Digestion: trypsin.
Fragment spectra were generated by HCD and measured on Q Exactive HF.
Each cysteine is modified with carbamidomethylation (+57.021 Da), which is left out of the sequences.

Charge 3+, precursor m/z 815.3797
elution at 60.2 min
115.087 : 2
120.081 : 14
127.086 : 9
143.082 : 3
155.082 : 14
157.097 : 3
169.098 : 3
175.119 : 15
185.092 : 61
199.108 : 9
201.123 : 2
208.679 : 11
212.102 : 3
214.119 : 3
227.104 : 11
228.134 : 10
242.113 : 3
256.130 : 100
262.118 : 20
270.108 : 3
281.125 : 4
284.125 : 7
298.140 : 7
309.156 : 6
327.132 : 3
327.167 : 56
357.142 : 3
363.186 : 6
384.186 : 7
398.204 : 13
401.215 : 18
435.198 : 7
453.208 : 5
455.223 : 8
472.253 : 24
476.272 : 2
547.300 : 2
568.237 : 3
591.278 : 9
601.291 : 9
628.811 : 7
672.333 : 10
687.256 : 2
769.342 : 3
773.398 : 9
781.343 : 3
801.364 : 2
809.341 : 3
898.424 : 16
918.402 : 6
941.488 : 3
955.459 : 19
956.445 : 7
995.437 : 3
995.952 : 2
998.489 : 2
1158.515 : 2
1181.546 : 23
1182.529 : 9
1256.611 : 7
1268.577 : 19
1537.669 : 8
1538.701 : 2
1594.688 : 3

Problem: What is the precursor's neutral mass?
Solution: Applying (m/z − 1.00728) × 3 yields 2443.117 Da.

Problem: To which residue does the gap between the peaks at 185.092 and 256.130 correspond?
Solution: Observed difference: 71.038. Matching residue: alanine (A). Residue mass: 71.037.

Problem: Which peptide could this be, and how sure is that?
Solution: (ac)-AAAAAGPGPGSGPGDSPEGPEAEAPER
Estimated probability: 0.99

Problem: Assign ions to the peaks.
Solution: y1 (175.119) | y3 (401.215) | y4 (472.253) | y5 (601.291) | y6 (672.333) | y7 (801.364) | y8 (898.424) | y9 (955.459) | y11 (1181.546) | y11(2+) (591.278) | y12 (1268.577) | y15 (1537.669) | y15(2+) (769.342) | y16 (1594.688) | y19(2+) (918.402) | y21(2+) (995.437) | b2 (185.092) | b3 (256.130) | b4 (327.167) | b5 (398.204) | b6 (455.223) | y3-NH3 (384.186) | b4-H2O (309.156) | b15-H2O (1158.515) | a2 (157.097) | a3 (228.134) | internal AA-CO (115.087) | internal GP-CO (127.086) | internal AA (143.082) | internal GP (155.082) | internal AP (169.098) | internal PE-CO (199.108) | internal GPG (212.102) | internal AAA (214.119) | internal PE (227.104) | internal PGS (242.113) | internal PGD (270.108) | internal PEG (284.125) | internal PEA (298.140) | internal GPGD (327.132) | internal PGDS (357.142) | internal PGPGSG (453.208)
Likely also present: FNISNGGPAPEAITDK (2+, m/z 815.91): b2 (262.118) | y3 (363.186) | y4 (476.272) | y9 (941.488) | y13 (1256.611)